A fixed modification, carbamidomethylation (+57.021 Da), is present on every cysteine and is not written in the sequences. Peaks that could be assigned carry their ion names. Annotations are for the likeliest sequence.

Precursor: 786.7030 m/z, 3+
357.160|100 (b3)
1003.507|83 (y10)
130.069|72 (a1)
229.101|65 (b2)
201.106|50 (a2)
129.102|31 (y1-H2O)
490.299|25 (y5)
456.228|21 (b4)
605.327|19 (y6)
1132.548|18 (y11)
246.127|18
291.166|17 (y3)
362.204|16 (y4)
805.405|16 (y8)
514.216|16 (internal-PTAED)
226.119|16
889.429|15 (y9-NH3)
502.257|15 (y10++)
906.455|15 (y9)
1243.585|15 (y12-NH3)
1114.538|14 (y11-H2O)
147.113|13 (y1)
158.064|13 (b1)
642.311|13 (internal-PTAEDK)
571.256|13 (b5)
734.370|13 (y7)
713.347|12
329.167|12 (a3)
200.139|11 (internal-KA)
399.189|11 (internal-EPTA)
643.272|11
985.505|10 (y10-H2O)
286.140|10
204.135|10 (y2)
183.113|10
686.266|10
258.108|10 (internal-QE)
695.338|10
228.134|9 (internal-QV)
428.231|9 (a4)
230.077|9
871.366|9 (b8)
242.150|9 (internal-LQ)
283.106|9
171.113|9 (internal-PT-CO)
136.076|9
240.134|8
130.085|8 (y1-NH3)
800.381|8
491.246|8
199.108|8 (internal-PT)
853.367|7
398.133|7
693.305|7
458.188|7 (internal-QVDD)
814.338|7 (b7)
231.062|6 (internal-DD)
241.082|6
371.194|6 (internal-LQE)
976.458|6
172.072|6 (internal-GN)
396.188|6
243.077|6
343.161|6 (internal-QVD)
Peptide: [Delta:H(2)C(2)]-MAQVDDQGNLQEPTAEDKASGK
Certainty: fairly high, 90%
PTMs: an acetaldehyde adduct on the N-terminus
Calculated monoisotopic mass: 2357.0805 Da
Mass error: +2.8 ppm
Share of listed intensity explained: 82%
Bonds covered: 18 of 21
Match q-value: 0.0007
Protein match: Flagellar filament outer layer protein (flaA, Q73M00)
Protein positions: 145-166
Organism: Treponema denticola

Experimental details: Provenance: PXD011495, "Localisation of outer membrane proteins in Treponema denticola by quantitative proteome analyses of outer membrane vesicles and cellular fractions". Taxonomy: Treponema denticola ATCC 35405. Sample details: strain: ATCC 35405. Proteins were cut into peptides with trypsin. The spectra come from Q Exactive, and fragmentation was by HCD.